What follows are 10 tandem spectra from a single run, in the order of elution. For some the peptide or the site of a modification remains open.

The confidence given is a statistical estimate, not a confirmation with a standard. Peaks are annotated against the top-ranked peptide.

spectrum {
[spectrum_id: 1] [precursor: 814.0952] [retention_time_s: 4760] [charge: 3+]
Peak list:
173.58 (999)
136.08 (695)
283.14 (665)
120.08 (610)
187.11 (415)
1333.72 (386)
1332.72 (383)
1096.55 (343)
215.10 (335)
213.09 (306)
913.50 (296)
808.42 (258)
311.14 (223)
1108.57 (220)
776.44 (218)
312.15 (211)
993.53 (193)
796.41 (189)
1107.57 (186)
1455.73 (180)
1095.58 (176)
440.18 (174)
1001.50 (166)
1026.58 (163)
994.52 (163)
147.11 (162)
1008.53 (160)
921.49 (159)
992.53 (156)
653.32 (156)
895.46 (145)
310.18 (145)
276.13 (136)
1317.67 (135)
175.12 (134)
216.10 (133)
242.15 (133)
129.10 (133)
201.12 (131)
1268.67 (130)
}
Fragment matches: 136.08 = imm(Y), 187.11 = a2, 1333.72 = y13 iso1, 1332.72 = y13, 215.10 = b2, 808.42 = y7, 1108.57 = b10, 993.53 = y9 iso1, 147.11 = y1, 921.49 = y8, 992.53 = y9, 310.18 = y2, 129.10 = y1-H2O
Top hit: DVLQSVSEHIPATAALNEVGVYK (probable, 90%)
Precursor error: -0.3 ppm; Bonds covered: 7 of 22; Organism: Mus musculus; Observed mass: 2439.264 Da

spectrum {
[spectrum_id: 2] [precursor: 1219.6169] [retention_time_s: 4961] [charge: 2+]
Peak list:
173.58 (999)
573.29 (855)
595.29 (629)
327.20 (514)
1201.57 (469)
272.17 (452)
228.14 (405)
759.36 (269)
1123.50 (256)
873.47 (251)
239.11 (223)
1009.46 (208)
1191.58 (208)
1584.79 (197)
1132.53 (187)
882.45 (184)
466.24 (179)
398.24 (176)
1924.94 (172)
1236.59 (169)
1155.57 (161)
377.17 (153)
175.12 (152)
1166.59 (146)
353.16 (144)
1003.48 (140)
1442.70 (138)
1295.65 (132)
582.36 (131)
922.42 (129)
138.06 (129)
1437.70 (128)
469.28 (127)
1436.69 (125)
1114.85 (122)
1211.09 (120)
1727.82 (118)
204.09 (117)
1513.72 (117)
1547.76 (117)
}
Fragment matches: 573.29 = y5, 327.20 = b3, 228.14 = b2, 759.36 = y7, 1123.50 = y10, 873.47 = b8, 1009.46 = y9, 398.24 = internal NVLA, 1236.59 = y11, 377.17 = y3, 582.36 = b6, 922.42 = y8, 1437.70 = y13 iso1, 1436.69 = y13, 1727.82 = y15, 1547.76 = y14-NH3
Top hit: INVLAAQYQSLLNSYGEPVDDK selected as M+1 (probable, 90%)
Bonds covered: 13 of 21; Observed mass: 2437.219 Da (M+1 peak)

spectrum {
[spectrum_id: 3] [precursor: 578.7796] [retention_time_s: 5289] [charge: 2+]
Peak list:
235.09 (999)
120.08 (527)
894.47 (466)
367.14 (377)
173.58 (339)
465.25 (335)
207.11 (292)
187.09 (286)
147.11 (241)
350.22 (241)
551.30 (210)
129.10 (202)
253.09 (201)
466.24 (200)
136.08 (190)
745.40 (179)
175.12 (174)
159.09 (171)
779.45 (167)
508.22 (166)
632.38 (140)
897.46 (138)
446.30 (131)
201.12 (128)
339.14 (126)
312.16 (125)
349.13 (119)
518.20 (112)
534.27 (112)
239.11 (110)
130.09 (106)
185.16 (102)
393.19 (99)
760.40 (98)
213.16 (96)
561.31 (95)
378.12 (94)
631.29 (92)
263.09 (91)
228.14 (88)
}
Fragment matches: 235.09 = a2, 120.08 = imm(F), 894.47 = y7, 147.11 = y1, 129.10 = y1-H2O, 159.09 = imm(W), 779.45 = y6, 632.38 = y5, 446.30 = y4, 534.27 = internal FWSL, 130.09 = y1-NH3, 378.12 = b3, 263.09 = b2
Top hit: C[+45.9877]LDFWSLVK (secure, 99%)
Precursor error: -0.9 ppm; Bonds covered: 5 of 8; Organism: Mus musculus; Observed mass: 1155.545 Da

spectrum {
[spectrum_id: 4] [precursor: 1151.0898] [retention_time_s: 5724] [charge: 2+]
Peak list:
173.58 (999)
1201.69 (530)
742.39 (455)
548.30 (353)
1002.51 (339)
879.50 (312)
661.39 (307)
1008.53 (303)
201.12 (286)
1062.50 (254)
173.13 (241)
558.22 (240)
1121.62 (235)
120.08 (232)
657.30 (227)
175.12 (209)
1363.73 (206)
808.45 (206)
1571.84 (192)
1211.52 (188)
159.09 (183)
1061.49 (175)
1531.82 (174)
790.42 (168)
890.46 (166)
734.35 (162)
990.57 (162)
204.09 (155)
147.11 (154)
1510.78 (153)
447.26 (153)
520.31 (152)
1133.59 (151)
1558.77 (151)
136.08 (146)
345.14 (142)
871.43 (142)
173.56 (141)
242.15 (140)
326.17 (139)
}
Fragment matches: 1201.69 = y10, 558.22 = b5, 657.30 = b6, 175.12 = y1, 159.09 = imm(W), 1531.82 = y13
Top hit: [-17.0265]-QVSMEVISGWPNPQNLLHIR (probable, 90%)
Precursor error: -3.7 ppm; Bonds covered: 5 of 19; Organism: Mus musculus; Observed mass: 2300.165 Da

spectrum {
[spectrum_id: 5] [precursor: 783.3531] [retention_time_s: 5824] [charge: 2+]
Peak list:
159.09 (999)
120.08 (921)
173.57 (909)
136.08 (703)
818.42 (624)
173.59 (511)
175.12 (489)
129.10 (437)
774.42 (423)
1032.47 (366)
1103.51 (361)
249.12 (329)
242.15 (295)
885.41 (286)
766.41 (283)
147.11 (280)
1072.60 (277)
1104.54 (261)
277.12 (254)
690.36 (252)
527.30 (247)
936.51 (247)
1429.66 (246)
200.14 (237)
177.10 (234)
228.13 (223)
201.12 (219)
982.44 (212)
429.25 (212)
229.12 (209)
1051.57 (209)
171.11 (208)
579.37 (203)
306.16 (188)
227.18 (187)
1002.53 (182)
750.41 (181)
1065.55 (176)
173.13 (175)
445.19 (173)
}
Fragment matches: 159.09 = imm(W), 120.08 = imm(F), 136.08 = imm(Y), 129.10 = y1-H2O, 1032.47 = y8, 1103.51 = y9, 249.12 = a2, 885.41 = y7, 147.11 = y1, 277.12 = b2, 445.19 = b3-H2O
Top hit: EFWAFSYDEMIK (probable, 90%)
Precursor error: +0.5 ppm; Bonds covered: 5 of 11; Observed mass: 1564.692 Da

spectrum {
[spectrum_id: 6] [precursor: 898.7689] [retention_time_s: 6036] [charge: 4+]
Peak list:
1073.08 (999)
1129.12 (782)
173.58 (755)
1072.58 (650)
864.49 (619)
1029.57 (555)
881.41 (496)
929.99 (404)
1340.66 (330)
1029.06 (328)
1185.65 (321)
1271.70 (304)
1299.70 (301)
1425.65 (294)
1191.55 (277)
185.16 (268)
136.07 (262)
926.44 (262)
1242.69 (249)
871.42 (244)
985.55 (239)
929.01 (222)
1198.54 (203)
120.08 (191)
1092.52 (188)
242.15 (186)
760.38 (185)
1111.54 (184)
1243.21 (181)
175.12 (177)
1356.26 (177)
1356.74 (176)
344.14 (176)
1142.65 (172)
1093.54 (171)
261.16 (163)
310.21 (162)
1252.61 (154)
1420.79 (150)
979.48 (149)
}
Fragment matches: 1073.08 = y20++ iso1, 1129.12 = y21++, 1072.58 = y20++, 864.49 = y16++, 1029.57 = y19++ iso1, 1029.06 = y19++, 185.16 = a2, 985.55 = y18++, 929.01 = y17++, 175.12 = y1, 1356.26 = y25++
Top hit: VLQEGLLQLDLILSSLEPLHRPIESPGGSVLLR (probable, 90%)
Precursor error: +1.8 ppm; Bonds covered: 8 of 32; Organism: Mus musculus; Observed mass: 3591.046 Da

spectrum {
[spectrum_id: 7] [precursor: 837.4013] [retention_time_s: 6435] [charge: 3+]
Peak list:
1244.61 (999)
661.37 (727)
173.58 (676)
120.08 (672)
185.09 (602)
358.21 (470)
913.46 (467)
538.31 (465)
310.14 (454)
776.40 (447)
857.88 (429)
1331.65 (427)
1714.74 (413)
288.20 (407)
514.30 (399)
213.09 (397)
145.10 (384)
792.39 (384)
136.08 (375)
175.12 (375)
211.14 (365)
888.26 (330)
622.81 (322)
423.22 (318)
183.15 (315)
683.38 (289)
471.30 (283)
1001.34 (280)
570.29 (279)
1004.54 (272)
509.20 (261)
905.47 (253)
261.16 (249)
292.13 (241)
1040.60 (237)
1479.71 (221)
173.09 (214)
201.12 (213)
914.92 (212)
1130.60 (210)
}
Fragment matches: 1244.61 = y10, 661.37 = y5, 120.08 = imm(F), 185.09 = a2, 358.21 = internal PLF, 913.46 = y7, 310.14 = b3, 776.40 = y6, 857.88 = y14++, 1331.65 = y11, 1714.74 = y14, 288.20 = y2, 514.30 = y4, 213.09 = b2, 175.12 = y1, 211.14 = internal PL, 622.81 = y10++, 423.22 = b4, 183.15 = internal PL-CO, 683.38 = b6, 471.30 = internal PLFL, 570.29 = b5, 261.16 = internal LF, 292.13 = b3-H2O, 201.12 = internal IS
Top hit: DPPLFLISC[+45.9877]FSPSFHDFPELR (secure, 99%)
Precursor error: +0.4 ppm; Bonds covered: 14 of 20; Organism: Mus musculus; Observed mass: 2509.182 Da

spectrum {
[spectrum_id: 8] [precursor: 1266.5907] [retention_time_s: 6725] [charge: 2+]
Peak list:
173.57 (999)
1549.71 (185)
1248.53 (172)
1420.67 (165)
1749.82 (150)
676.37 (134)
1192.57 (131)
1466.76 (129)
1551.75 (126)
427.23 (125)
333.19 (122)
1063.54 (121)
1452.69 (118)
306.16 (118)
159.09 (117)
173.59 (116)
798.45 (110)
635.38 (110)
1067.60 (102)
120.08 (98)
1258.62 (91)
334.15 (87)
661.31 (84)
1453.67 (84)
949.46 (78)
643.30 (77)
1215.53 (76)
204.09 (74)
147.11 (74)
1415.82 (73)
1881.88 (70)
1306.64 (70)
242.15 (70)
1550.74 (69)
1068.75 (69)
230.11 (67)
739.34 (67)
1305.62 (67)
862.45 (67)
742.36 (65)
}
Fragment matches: 1549.71 = y12, 1420.67 = y11, 1749.82 = y14, 676.37 = y5, 1192.57 = y9, 333.19 = y2, 1063.54 = y8, 306.16 = a2, 159.09 = imm(W), 120.08 = imm(F), 334.15 = b2, 949.46 = y7, 147.11 = y1, 1305.62 = y10, 862.45 = y6
Top hit: WFGTQYSIEDIENSWTELWK (secure, 99%)
Precursor error: +0.9 ppm; Bonds covered: 12 of 19; Organism: Mus musculus; Observed mass: 2531.167 Da

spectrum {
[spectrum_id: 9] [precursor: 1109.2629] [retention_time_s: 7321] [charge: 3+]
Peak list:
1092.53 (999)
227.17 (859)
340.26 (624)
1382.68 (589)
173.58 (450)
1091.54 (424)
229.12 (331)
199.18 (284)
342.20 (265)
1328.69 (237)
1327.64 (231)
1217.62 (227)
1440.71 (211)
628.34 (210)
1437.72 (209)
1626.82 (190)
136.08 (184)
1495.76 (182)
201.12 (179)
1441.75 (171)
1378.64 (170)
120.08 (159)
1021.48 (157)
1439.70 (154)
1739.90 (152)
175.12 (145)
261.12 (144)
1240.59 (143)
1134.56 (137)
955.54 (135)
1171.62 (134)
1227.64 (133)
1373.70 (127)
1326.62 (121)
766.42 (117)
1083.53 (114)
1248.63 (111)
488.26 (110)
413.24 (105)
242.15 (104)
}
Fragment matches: 227.17 = b2, 340.26 = b3, 1382.68 = y12, 199.18 = a2, 342.20 = internal VEL, 1626.82 = y14, 136.08 = imm(Y), 1495.76 = y13, 1739.90 = y15, 1248.63 = y22-H2O++
Top hit: ILLLPYVSSELNMIIMLPDEHVELSTVEK (uncertain, 60%)
Observed mass: 3324.767 Da

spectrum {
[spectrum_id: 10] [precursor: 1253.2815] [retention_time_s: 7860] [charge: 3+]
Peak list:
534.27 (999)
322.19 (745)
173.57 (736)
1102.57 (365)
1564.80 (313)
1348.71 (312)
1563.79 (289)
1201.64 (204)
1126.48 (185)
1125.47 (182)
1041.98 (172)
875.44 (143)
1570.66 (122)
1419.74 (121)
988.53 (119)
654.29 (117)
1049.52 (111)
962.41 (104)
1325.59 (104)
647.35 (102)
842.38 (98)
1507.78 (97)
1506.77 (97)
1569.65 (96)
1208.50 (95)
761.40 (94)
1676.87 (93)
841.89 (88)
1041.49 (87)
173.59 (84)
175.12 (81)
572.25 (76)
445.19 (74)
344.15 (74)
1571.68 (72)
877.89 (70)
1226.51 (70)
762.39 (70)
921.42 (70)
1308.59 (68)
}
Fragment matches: 534.27 = y4, 322.19 = y2, 1102.57 = y9, 1564.80 = y14 iso1, 1348.71 = y11, 1563.79 = y14, 1201.64 = y10, 1126.48 = b10 iso1, 1125.47 = b10, 875.44 = y7, 1570.66 = b14 iso1, 1419.74 = y12, 988.53 = y8, 962.41 = b9, 1325.59 = b12, 647.35 = y5, 1507.78 = y13 iso1, 1506.77 = y13, 1569.65 = b14, 1208.50 = b11-H2O, 761.40 = y6, 1676.87 = y15, 175.12 = y1, 572.25 = b6, 445.19 = internal TVED, 344.15 = internal VED, 1226.51 = b11
Top hit: AGPSMQQDFYTVEDLASQLLGSAFVNLNNIPDFR (secure, 99%)
Precursor error: +3.5 ppm; Bonds covered: 20 of 33; Organism: Mus musculus; Observed mass: 3756.823 Da

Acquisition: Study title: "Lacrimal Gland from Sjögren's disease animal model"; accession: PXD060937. Species: Mus musculus. Experimental condition: material: lacrimal gland; strain: NOR/LtJ (NOD-derived); health: Sjögren's disease model (dry eye); time: 38 weeks of age; extract: urea lysate, S-Trap tryptic digest. The peptides come from proteins digested with trypsin. Acquired on Orbitrap Fusion ETD with HCD.